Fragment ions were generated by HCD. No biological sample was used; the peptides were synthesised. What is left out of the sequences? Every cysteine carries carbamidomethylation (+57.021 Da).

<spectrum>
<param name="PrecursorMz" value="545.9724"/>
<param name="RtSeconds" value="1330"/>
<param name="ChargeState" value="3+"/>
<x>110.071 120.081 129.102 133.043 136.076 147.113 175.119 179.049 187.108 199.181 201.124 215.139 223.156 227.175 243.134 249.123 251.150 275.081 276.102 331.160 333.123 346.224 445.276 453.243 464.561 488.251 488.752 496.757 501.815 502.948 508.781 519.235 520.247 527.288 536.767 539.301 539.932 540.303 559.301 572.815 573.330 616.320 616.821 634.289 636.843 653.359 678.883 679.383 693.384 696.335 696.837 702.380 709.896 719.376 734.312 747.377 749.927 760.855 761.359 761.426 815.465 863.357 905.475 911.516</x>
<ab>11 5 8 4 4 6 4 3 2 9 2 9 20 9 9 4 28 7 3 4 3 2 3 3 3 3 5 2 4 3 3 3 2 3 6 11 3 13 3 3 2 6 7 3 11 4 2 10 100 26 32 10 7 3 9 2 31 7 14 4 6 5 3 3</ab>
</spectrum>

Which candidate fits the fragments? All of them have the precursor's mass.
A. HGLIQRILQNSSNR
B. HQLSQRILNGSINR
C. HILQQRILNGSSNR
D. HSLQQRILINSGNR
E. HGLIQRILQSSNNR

C - HILQQRILNGSSNR.

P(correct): 99%
Ions assigned: 110.07 -> immonium H; 175.12 -> y1; 199.18 -> int IL-CO; 223.16 -> a2; 227.18 -> int IL; 251.15 -> b2; 346.22 -> b3-H2O; 445.28 -> b7²⁺; 501.82 -> b8²⁺; 508.78 -> y9²⁺; 520.25 -> y5; 540.30 -> parent-NH3³⁺; 572.82 -> y10²⁺; 634.29 -> y6; 636.84 -> y11²⁺; 693.38 -> y12²⁺; 747.38 -> y7; 749.93 -> y13²⁺